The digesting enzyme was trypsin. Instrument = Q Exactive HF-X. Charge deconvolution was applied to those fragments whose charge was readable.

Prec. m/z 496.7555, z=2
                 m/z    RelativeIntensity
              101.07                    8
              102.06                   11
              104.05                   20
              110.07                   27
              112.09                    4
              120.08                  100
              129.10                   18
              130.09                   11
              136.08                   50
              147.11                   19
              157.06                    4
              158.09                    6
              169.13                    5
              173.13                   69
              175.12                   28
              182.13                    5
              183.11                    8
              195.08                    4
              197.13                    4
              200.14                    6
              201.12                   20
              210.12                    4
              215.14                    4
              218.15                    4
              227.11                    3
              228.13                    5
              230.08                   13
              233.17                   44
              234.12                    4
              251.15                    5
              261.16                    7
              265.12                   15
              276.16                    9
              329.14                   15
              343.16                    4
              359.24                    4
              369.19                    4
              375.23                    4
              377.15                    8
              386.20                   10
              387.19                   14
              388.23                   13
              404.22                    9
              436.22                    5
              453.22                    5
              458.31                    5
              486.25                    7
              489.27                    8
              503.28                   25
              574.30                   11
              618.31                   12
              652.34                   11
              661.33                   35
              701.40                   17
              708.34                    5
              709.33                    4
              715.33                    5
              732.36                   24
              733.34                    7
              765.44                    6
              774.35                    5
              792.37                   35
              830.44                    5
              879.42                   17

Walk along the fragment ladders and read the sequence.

With m/z 496.7555 and charge 2+, the precursor has a neutral mass of 991.496 Da.

We read the y series from the C-terminus, starting from water plus a proton (19.018):
y1 147.11: +128.09 = K
y2 276.16: +129.05 = E
y3 404.22: +128.06 = Q
y4 503.28: +99.06 = V
y5 618.31: +115.03 = D
y6 732.36: +114.05 = N
y7 879.42: +147.06 = F
MH+ - last y ion: 113.08 = L/I

Match: LFNDVQEK, calculated mass 991.497 Da. Telling L from I takes more than these masses.

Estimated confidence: 99%
Assigned peaks:
101.07  Q immonium
102.06  E immonium
120.08  F immonium
129.10  y1-H2O
130.09  y1-NH3
147.11  y1
233.17  a2
261.16  b2
276.16  y2
329.14  int. NDV
377.15  int. FND
386.20  y3-H2O
387.19  y3-NH3
404.22  y3
486.25  y4-NH3
503.28  y4
618.31  y5
715.33  y6-NH3
732.36  y6
879.42  y7